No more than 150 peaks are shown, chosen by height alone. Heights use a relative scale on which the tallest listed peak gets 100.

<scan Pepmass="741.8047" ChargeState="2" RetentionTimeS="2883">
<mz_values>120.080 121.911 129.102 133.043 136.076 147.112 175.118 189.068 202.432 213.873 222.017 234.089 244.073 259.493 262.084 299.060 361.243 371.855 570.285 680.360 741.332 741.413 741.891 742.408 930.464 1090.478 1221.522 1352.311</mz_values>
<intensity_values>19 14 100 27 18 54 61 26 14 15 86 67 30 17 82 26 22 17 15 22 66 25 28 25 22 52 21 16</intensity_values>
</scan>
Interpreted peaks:
y1	147.112
y3	361.243
y6	680.360
y9	1090.478
y10	1221.522
b2	262.084
y1-H2O	129.102
b2-H2O	244.073
a1	133.043
a2	234.089
imm(Y)	136.076
Potential peptides: {"C(+57.02)TMC(+57.02)SYSTMTLK": "very high"}
PTMs: carbamidomethylation on C1 and carbamidomethylation on C4; Chemical formula: C59H99N15O21S4; Calculated mass: 1481.6023 Da; Mass error: -5.0 ppm; Share of listed intensity explained: 50%; Cleavages seen: 5 of 11; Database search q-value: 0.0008; Protein: Zinc finger protein 462 (Znf462, B1AWL2); Location: 595-606; Measured neutral mass: 1481.595 Da

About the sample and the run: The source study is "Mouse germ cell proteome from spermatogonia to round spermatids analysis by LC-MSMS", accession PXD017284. The biological material was derived from Mus musculus. The protease used was trypsin. Data were collected with HCD fragmentation on Q Exactive HF.